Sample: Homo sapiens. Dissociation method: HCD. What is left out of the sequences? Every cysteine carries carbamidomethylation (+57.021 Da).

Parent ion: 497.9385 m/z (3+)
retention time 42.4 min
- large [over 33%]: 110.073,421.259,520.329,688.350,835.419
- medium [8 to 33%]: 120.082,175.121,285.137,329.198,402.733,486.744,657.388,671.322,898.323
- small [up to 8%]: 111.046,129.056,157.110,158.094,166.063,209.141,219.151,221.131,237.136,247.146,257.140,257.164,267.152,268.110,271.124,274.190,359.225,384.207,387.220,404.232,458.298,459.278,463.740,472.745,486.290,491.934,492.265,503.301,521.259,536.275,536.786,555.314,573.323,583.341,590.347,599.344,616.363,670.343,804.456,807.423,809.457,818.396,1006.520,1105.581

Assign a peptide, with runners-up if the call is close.
#1 RMVVSDFHVFVR, high

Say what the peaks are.
110.07 imm(H), 120.08 imm(F), 157.11 y1-H2O, 158.09 y1-NH3, 175.12 y1, 209.14 internal HV-CO, 219.15 internal VF-CO, 237.14 internal HV, 247.15 internal VF, 257.14 internal FH-CO, 257.16 y2-NH3, 271.12 b2-NH3, 274.19 y2, 285.14 internal FH, 329.20 y5 2+, 359.23 a3, 384.21 internal FHV, 387.22 b3, 402.73 y6 2+, 404.23 y3-NH3, 421.26 y3, 458.30 a4, 486.29 b4, 486.74 b8 2+, 491.93 precursor-H2O 3+, 492.27 precursor-NH3 3+, 503.30 y4-NH3, 520.33 y4, 536.28 b9 2+, 555.31 b5-H2O, 573.32 b5, 657.39 y5, 670.34 b6-H2O, 671.32 b6-NH3, 688.35 b6, 804.46 y6, 807.42 a7, 818.40 b7-NH3, 835.42 b7, 1006.52 y8, 1105.58 y9

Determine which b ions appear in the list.
b3, b4, b5, b6, b7, b8 and b9.